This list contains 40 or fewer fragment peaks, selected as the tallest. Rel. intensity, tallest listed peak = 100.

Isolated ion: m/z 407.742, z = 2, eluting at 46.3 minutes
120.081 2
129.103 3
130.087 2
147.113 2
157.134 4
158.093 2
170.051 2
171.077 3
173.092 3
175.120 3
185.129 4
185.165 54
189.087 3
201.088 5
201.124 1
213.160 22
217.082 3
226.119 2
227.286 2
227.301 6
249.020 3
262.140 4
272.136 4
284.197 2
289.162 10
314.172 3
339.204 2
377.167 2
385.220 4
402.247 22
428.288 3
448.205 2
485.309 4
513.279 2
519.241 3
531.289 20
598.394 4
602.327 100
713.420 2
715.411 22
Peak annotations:
175.12	y1
289.16	y3
402.25	y4
531.29	y5
602.33	y6
715.41	y7
213.16	b2
284.20	b3
158.09	y1-NH3
272.14	y3-NH3
385.22	y4-NH3
513.28	y5-H2O
185.17	a2
157.13	int(LA-CO)
173.09	int(AE-CO)
185.13	int(LA)
201.09	int(AE)
314.17	int(LAE)
Interpretation: VLAELGGR (secure, 99%)
Modified residues: none; Calculated mass: 813.4709 Da; Share of listed intensity explained: 83%; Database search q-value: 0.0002; Observed mass: 813.469 Da

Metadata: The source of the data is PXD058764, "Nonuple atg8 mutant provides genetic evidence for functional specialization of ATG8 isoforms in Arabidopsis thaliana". Sample source (organism): Arabidopsis thaliana. Conditions of this sample: strain: Col-0; material: seedlings, 7-day-old; extract: streptavidin pull-down of biotinylated proteins, on-bead trypsin digest. enzyme=trypsin. The instrument was Orbitrap Exploris 480, and the fragmentation method was HCD.